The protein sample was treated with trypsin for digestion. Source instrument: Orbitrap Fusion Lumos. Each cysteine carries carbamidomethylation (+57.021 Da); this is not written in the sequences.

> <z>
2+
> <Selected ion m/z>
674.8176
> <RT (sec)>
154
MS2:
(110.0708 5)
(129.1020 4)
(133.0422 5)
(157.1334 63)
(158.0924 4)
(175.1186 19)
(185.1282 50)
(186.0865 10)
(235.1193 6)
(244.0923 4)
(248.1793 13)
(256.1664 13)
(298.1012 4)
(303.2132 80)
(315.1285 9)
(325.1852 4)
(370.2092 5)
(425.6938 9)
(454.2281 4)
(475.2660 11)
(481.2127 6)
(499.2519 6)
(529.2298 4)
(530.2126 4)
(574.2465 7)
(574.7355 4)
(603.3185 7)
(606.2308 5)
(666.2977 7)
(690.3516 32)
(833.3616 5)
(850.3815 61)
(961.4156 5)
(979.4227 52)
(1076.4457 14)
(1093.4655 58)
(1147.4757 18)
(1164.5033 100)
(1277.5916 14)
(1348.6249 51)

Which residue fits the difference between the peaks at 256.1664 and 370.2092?
Spacing 114.0428 -> asparagine (N), residue mass 114.0429.

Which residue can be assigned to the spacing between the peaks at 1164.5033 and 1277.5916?
That is a gap of 113.0883, so it matches leucine or isoleucine (L/I) (residue mass 113.0841).

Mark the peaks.
133.0422,immonium C(cam)
157.1334,a2
158.0924,y1-NH3
175.1186,y1
185.1282,b2
186.0865,int(AN)
244.0923,int(NE)
256.1664,b3
303.2132,y2
315.1285,int(ANE)
370.2092,b4
425.6938,y7++
475.2660,y4
481.2127,y8-H2O++
499.2519,b5
574.2465,y10-NH3++
603.3185,y5
666.2977,parent-NH3++
690.3516,y6
833.3616,y7-NH3
850.3815,y7
961.4156,y8-H2O
979.4227,y8
1076.4457,y9-NH3
1093.4655,y9
1147.4757,y10-NH3
1164.5033,y10
1277.5916,y11
1348.6249,parent

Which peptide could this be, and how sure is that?
ALANECSQGDKR
Probability: 99%

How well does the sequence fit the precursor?
Expected m/z 674.8173; deviation +0.4 ppm.

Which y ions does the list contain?
y1, y2, y4, y5, y6, y7, y8, y9, y10 and y11.

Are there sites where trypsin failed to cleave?
Yes; the enzyme missed 1, after K11.

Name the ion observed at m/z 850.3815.
The ion at m/z 850.3815 is y7, corresponding to the last 7 residues (CSQGDKR), charge 1+.